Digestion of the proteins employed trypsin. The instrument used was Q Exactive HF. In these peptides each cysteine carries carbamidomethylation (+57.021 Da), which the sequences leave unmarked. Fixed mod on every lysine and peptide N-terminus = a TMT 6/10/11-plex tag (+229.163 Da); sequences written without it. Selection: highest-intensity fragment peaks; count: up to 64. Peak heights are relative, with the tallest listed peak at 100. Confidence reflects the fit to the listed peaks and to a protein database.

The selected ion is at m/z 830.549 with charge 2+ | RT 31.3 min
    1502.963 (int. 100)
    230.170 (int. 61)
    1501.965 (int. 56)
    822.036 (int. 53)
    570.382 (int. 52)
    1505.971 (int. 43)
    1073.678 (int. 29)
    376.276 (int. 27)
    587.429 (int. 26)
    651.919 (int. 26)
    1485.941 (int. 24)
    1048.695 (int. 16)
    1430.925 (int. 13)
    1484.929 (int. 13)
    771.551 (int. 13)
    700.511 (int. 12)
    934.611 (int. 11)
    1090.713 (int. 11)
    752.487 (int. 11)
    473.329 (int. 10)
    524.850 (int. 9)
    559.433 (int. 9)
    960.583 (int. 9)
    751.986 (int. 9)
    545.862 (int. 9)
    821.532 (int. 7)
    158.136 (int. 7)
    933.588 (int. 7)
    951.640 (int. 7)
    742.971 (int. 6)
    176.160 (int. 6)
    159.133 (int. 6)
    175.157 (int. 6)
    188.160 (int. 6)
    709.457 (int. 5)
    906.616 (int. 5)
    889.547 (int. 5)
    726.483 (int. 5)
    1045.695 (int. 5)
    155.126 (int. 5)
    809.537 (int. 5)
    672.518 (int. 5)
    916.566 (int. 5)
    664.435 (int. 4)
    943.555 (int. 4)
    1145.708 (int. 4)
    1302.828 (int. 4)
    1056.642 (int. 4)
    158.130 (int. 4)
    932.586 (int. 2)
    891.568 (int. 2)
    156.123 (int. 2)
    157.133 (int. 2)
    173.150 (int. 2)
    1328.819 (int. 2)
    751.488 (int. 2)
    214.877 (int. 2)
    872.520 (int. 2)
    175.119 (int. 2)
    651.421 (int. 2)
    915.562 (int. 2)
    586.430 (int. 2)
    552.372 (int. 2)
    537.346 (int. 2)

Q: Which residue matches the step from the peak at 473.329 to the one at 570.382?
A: That is a gap of 97.053, so it matches proline (P) (residue mass 97.053).

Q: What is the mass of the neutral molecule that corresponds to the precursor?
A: 1659.083 Da, the result of (m/z minus 1.00728) times 2.

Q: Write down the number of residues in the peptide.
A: Peptide length = 8 residues.

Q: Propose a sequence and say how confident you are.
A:
- KLAYRPPK, 0.99

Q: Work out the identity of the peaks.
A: 230.170 -> tag ion | 376.276 -> y1 | 473.329 -> y2 | 545.862 -> b5^2 | 552.372 -> y3-H2O | 559.433 -> a1 | 570.382 -> y3 | 587.429 -> b1 | 672.518 -> a2 | 700.511 -> b2 | 709.457 -> y4-NH3 | 726.483 -> y4 | 771.551 -> b3 | 822.036 -> prec-NH3^2 | 872.520 -> y5-NH3 | 889.547 -> y5 | 906.616 -> a4 | 934.611 -> b4 | 943.555 -> y6-NH3 | 960.583 -> y6 | 1056.642 -> y7-NH3 | 1073.678 -> y7 | 1090.713 -> b5

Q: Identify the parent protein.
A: Cytochrome c1, heme protein, mitochondrial (Cyc1, Q9D0M3), residues 318 to 325.